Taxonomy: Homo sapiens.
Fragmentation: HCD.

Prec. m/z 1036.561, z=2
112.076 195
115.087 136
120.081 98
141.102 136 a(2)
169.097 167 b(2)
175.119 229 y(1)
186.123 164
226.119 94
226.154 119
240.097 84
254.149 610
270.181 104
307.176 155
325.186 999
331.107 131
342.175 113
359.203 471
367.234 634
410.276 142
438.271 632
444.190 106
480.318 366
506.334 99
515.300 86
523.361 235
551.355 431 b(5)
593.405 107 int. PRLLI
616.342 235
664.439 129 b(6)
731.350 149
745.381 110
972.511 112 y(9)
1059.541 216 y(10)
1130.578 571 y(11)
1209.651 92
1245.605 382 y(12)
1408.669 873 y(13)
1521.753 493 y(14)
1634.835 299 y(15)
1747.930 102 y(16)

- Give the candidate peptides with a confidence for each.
  - APRLLIYDASSRATGIPDR | 0.90

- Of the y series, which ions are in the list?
  y1, y9, y10, y11, y12, y13, y14, y15 and y16.

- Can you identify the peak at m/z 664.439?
  The annotation at m/z 664.439 is b(6), which stands for the first 6 residues (APRLLI), charge 1+.

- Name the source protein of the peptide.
  Immunoglobulin kappa variable 3D-20 (IGKV3D-20, A0A0C4DH25), residues 64 to 82.

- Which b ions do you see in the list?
  b2, b5 and b6.